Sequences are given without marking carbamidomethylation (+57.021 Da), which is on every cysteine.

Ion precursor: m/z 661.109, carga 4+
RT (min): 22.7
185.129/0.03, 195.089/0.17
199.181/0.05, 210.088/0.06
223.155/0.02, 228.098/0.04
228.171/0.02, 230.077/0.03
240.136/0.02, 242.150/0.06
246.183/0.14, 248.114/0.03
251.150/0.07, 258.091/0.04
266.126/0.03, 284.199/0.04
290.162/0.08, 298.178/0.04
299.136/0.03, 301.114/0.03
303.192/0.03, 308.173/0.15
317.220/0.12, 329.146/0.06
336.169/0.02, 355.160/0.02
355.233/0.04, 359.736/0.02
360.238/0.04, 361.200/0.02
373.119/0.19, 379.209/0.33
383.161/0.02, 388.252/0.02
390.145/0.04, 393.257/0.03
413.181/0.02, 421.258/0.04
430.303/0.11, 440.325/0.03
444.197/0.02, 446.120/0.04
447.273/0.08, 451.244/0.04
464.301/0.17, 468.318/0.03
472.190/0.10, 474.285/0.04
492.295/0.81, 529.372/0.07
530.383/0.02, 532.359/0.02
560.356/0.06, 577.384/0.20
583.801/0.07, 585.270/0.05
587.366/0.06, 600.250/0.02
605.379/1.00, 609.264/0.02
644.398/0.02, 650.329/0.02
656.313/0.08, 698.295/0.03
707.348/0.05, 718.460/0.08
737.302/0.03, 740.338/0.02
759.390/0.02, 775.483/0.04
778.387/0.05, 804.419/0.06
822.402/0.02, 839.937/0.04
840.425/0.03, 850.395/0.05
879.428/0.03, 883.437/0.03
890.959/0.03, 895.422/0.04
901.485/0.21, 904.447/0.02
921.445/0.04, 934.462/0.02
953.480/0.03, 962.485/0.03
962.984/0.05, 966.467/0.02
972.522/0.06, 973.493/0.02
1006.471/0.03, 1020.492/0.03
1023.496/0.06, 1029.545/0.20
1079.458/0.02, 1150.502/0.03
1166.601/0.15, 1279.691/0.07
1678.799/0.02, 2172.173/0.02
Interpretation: HGLALLLGSTANDVLHGAPCDVLAVK (confidence 99%)
Mods: only the fixed ones
Bonds covered: 19 of 25
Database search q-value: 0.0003
Precursor neutral mass: 2640.407 Da
Peak annotations: 605.38 [b6], 492.30 [b5], 379.21 [b4], 901.49 [y8], 1029.55 [y10], 577.38 [a6], 373.12 [internal PCD], 464.30 [a5], 195.09 [b2], 308.17 [b3], 1166.60 [y11], 246.18 [y2], 317.22 [y3], 430.30 [y4], 472.19 [internal PCDV], 290.16 [b3-H2O], 718.46 [b7], 656.31 [internal PCDVLA], 583.80 [y11(2+)], 529.37 [y5], 1279.69 [y12], 251.15 [internal LH], 804.42 [y7], 242.15 [internal GLA], 329.15 [internal NDV], 587.37 [b6-H2O], 972.52 [y9], 962.98 [y19(2+) isotope], 585.27 [internal PCDVL], 451.24 [y8(2+)], 474.29 [b5-H2O], 355.23 [internal GLAL], 284.20 [internal LLG], 258.09 [internal PC], 775.48 [b8], 839.94 [y16(2+)], 230.08 [internal ND], 303.19 [b6(2+)], 266.13 [internal HGA], 962.49 [y19(2+)], 301.11 [internal AND], 953.48 [y19-H2O(2+)], 185.13 [internal LA], 228.17 [y2-H2O], 388.25 [b8(2+)], 644.40 [y6], 361.20 [b4-H2O], 359.74 [b7(2+)], 223.16 [internal LH-CO]

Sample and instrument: Cleaved with trypsin. Data were collected with HCD fragmentation on Q Exactive.